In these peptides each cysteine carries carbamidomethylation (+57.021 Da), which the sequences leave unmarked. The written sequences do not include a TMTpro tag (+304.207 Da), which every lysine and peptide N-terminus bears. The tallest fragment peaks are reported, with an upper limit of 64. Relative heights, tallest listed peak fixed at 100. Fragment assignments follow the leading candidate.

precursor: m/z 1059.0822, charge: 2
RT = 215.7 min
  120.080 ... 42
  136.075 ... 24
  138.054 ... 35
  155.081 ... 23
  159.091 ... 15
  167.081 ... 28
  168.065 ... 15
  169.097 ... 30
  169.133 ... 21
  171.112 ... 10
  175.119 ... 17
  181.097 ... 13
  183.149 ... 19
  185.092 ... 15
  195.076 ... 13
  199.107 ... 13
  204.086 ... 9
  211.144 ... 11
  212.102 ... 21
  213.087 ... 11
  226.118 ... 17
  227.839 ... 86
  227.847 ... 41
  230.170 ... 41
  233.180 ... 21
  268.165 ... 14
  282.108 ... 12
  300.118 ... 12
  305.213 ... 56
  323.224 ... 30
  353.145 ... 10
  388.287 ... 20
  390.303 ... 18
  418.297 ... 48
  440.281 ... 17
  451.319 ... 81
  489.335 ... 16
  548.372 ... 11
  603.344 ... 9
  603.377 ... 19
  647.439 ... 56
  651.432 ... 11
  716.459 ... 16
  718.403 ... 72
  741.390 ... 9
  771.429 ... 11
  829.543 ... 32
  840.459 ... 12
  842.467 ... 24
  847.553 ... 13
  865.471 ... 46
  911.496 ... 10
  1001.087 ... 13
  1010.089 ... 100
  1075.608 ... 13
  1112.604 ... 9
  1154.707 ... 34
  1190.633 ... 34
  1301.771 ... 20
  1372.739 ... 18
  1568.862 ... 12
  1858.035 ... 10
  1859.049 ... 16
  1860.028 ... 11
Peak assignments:
y1+ 451.319
y3+ 647.439
b1+ 418.297
b2+ 489.335
b3+ 603.377
b4+ 718.403
b5+ 865.471
b7+ 1075.608
b8+ 1190.633
y4-H3PO4+ 716.459
y5-H3PO4+ 829.543
y8-H3PO4+ 1154.707
y9-H3PO4+ 1301.771
b10-H3PO4+ 1372.739
b12-H3PO4+ 1568.862
a1+ 390.303
precursor-H3PO4++ 1010.089
int(PL-CO) 183.149
int(PL) 211.144
immonium F 120.080
whole tag 305.213
ID: LANDFPLDLS(ph)PVK
How sure: confident, 99%
Other contenders: nothing close
Modified residues: phosphorylation on S10
Calculated mass: 2116.1467 Da
Mass error: +1.5 ppm
Explained intensity: 49%
Backbone bonds with an ion: 9 of 12
From protein: Zinc finger protein 462 (ZNF462, Q96JM2)
Residues: 679-691
Taxon: Homo sapiens
Observed mass: 2116.150 Da

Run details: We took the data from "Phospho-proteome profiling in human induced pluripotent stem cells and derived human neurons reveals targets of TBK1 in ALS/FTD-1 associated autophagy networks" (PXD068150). Biological source: Homo sapiens. Recorded for this sample: method: TMTpro 18-plex, Orbitrap HCD MS2. Cleaved with trypsin. Fragment ions were generated by HCD.